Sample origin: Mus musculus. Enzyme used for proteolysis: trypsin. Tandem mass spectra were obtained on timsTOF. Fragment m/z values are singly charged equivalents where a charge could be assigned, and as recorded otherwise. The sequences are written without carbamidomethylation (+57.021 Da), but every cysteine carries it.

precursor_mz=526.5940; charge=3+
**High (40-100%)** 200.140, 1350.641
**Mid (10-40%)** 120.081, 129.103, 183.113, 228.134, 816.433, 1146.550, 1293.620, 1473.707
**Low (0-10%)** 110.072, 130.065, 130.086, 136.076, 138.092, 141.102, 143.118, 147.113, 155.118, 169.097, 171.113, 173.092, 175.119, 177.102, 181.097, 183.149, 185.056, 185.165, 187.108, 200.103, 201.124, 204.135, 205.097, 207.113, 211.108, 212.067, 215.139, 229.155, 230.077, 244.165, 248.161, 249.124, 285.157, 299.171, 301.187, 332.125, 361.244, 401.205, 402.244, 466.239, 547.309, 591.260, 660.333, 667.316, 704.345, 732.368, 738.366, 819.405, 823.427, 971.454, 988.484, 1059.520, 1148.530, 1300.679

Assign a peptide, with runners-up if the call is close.
NLGFSAGDREENIR (99%)

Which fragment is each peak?
120.081 imm(F), 143.118 int LG-CO, 171.113 int LG, 175.119 y1, 177.102 int GF-CO, 200.140 a2, 205.097 int GF, 211.108 b2-NH3, 228.134 b2, 285.157 b3, 402.244 y3, 466.239 y7++, 660.333 y5, 667.316 y12-NH3++, 732.368 y13++, 816.433 y6, 971.454 y8-NH3, 988.484 y8, 1059.520 y9, 1146.550 y10, 1293.620 y11, 1350.641 y12

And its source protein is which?
Bifunctional 3'-phosphoadenosine 5'-phosphosulfate synthase 2 (Papss2, O88428), residues 89 to 102 (other genes whose proteins hold it: 1).